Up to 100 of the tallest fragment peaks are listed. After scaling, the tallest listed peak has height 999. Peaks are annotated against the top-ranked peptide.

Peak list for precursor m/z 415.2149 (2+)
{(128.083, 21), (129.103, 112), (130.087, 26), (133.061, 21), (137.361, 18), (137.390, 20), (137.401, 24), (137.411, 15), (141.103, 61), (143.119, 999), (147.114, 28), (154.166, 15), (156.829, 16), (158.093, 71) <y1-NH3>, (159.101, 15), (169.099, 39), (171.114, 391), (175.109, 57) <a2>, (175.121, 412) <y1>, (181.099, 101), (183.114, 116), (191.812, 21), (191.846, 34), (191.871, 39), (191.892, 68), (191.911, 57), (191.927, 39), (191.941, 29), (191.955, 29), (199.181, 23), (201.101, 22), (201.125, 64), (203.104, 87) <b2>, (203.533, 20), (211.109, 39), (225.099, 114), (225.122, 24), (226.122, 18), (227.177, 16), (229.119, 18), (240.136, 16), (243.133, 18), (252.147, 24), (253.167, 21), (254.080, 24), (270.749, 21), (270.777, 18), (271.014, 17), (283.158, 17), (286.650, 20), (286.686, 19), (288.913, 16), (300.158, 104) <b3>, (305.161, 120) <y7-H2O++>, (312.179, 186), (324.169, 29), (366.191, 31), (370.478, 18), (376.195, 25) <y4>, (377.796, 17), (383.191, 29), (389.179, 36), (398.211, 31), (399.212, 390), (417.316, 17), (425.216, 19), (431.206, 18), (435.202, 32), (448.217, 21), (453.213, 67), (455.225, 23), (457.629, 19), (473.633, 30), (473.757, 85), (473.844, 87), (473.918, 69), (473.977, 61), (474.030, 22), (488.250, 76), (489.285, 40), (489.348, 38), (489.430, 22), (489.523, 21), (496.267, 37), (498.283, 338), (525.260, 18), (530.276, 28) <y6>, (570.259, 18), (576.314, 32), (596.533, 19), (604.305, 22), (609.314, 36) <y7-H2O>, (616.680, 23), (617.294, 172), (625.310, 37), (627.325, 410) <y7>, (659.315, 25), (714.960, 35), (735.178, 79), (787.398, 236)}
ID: TTPPGGGSR - fair
Precursor neutral mass: 828.415 Da

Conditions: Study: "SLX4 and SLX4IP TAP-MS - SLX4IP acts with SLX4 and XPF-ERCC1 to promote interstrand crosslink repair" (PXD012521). Source organism: Homo sapiens. Sample details: strain: HEK293T; material: cells; treatment: untreated; extract: tandem affinity purification (streptavidin and S-protein beads). Enzyme used for proteolysis: trypsin. The fragmentation method was HCD, and the measurements were made on Q Exactive.